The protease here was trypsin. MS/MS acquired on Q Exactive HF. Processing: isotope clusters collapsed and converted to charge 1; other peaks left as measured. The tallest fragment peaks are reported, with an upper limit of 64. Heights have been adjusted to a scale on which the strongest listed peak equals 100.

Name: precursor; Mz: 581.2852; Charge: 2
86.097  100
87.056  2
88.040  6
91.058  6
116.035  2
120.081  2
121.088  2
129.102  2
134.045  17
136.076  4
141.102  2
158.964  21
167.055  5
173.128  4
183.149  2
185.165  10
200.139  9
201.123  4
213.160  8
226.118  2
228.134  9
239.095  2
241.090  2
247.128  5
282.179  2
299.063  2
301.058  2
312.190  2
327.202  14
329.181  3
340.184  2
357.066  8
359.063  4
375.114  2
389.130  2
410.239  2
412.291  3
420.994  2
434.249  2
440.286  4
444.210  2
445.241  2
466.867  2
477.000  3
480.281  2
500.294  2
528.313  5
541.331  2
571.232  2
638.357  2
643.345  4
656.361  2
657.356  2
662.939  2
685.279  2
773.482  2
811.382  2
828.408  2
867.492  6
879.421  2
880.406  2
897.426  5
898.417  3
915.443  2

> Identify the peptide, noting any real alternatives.
VLNLTDGDSID
Assignment confidence: confident, 99%
Next best: none in contention

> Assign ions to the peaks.
86.097: imm(L/I) | 87.056: imm(N) | 88.040: imm(D) | 116.035: y1-H2O | 134.045: y1 | 173.128: internal-SI-CO | 185.165: a2 | 200.139: internal-LN-CO | 201.123: internal-SI | 213.160: b2 | 228.134: internal-LN | 247.128: y2 | 327.202: b3 | 329.181: internal-NLT | 375.114: internal-DGDS | 389.130: internal-TDGD | 412.291: a4 | 440.286: b4 | 444.210: internal-NLTD | 541.331: b5 | 656.361: b6 | 811.382: b8-NH3 | 828.408: b8 | 897.426: b9-H2O | 898.417: b9-NH3 | 915.443: b9

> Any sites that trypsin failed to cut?
No missed cleavages.